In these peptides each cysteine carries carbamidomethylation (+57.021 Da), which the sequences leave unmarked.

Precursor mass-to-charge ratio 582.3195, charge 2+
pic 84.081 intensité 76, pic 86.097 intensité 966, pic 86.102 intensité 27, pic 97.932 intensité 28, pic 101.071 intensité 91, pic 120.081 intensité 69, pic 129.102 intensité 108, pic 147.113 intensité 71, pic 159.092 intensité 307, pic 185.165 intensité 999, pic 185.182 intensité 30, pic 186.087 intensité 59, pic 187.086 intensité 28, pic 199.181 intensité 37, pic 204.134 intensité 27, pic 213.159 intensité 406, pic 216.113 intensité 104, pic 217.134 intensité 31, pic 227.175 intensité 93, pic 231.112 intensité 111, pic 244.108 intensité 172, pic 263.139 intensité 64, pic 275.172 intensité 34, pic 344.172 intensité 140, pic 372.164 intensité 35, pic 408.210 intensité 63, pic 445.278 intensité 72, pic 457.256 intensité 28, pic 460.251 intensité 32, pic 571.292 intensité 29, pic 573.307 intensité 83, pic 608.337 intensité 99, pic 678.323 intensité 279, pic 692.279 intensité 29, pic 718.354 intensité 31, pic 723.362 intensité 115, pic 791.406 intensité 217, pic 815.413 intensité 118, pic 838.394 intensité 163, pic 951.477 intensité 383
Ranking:
  LVLDDYGQIK (99%)
PTMs: none
Calculated mass: 1162.6234 Da
Error: +0.9 ppm
Intensity explained: 62%
Backbone bonds with an ion: 6 of 9
Source protein: Major vault protein (NEMVEDRAFT_v1g190506, A7SJL4)
Protein positions: 77-86
Observed mass: 1162.624 Da
Order taken from the database: L1-V2, G7-I9
Peak assignments:
- 185.165: a2+
- 86.097: imm L/I
- 213.159: b2+
- 951.477: y8+
- 838.394: y7+
- 723.362: y6+
- 129.102: y1-H2O+
- 608.337: y5+
- 101.071: imm Q
- 84.081: imm K-NH3
- 445.278: y4+
- 147.113: y1+
- 186.087: internal GQ

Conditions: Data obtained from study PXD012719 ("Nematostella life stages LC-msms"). organism=Nematostella vectensis. Protease used: trypsin. MS2 spectra: HCD, acquired on Q Exactive.